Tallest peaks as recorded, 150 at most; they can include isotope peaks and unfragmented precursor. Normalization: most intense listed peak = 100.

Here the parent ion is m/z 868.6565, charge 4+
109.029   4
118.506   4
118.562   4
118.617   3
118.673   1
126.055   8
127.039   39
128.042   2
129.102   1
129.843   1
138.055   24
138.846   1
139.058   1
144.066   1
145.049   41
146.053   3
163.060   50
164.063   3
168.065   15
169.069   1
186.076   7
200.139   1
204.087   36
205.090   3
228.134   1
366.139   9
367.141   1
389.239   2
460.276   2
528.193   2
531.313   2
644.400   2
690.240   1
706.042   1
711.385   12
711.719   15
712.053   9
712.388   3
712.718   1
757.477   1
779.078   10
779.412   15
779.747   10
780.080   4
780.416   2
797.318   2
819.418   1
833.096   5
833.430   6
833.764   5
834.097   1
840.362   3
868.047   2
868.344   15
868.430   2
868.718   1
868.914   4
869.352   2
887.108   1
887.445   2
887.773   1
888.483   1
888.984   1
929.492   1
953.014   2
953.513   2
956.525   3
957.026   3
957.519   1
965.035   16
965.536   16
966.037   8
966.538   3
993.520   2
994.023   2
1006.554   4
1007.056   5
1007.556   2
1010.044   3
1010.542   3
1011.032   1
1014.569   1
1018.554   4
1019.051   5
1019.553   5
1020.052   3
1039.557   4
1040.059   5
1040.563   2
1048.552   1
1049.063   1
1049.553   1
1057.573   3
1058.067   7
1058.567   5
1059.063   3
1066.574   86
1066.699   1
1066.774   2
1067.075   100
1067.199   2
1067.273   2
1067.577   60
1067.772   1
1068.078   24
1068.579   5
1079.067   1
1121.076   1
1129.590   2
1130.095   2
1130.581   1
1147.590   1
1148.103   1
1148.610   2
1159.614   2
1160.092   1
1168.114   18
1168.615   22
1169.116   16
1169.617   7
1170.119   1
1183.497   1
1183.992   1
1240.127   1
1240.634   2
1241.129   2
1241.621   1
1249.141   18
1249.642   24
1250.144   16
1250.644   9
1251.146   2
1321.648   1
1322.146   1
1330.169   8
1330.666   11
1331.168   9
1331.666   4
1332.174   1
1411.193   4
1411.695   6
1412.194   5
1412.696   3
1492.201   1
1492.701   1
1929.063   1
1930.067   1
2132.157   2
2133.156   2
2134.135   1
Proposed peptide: NLEKN[+1540.5285]STKQEILAALEK via the M+2 peak [fairly high]
Formula: C141H241N25O74
Theoretical neutral mass: 3468.5864 Da
Explained intensity: 68%
Backbone bonds with an ion: 6 of 16
Precursor neutral mass: 3470.597 Da (M+2 peak)
Order not shown by the fragments: N1-L2, E3-E10, L15-K17
Assignments:
- y1-H2O, 129.10
- ox HexNAc fragment, 138.06
- ox HexNAc fragment isotope, 139.06
- ox HexNAc fragment, 144.07
- ox HexNAc-2H2O, 168.07
- ox HexNAc-2H2O isotope, 169.07
- ox HexNAc-H2O, 186.08
- a2, 200.14
- ox HexNAc, 204.09
- ox HexNAc isotope, 205.09
- b2, 228.13
- ox HexHexNAc, 366.14
- ox HexHexNAc isotope, 367.14
- y3, 389.24
- y4, 460.28
- ox Hex2HexNAc, 528.19
- y5, 531.31
- y6, 644.40
- Y1³⁺, 711.39
- Y1³⁺ isotope, 711.72
- Y1³⁺ 2nd isotope, 712.05
- Y1³⁺ 3rd isotope, 712.39
- y7, 757.48
- Y2³⁺, 779.08
- Y2³⁺ isotope, 779.41
- Y2³⁺ 2nd isotope, 779.75
- Y2³⁺ 3rd isotope, 780.08
- Y3³⁺, 833.10
- Y3³⁺ isotope, 833.43
- Y3³⁺ 2nd isotope, 833.76
- Y3³⁺ 3rd isotope, 834.10
- Y4³⁺, 887.11
- Y4³⁺ isotope, 887.45
- Y4³⁺ 2nd isotope, 887.77
- Y0²⁺, 965.04
- Y0²⁺ isotope, 965.54
- Y0²⁺ 2nd isotope, 966.04
- Y0²⁺ 3rd isotope, 966.54
- Y1²⁺, 1066.57
- Y1²⁺ isotope, 1067.08
- Y1²⁺ 2nd isotope, 1067.58
- Y1²⁺ 3rd isotope, 1068.08
- Y2²⁺, 1168.11
- Y2²⁺ isotope, 1168.62
- Y2²⁺ 2nd isotope, 1169.12
- Y2²⁺ 3rd isotope, 1169.62
- Y3²⁺, 1249.14
- Y3²⁺ isotope, 1249.64
- Y3²⁺ 2nd isotope, 1250.14
- Y3²⁺ 3rd isotope, 1250.64
- Y4²⁺, 1330.17
- Y4²⁺ isotope, 1330.67
- Y4²⁺ 2nd isotope, 1331.17
- Y4²⁺ 3rd isotope, 1331.67
- Y5²⁺, 1411.19
- Y5²⁺ isotope, 1411.70
- Y5²⁺ 2nd isotope, 1412.19
- Y5²⁺ 3rd isotope, 1412.70
- Y0, 1929.06
- Y0 isotope, 1930.07
- Y1, 2132.16
- Y1 isotope, 2133.16

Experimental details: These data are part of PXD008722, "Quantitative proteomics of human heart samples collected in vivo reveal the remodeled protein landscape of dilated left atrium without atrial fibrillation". Material from Homo sapiens was analysed. The sample: material: right atrium biopsy; clinical group: mitral valve regurgitation; fraction: 7. Protease used: trypsin. Mass spectrometer: Q Exactive. Fragmentation method: HCD.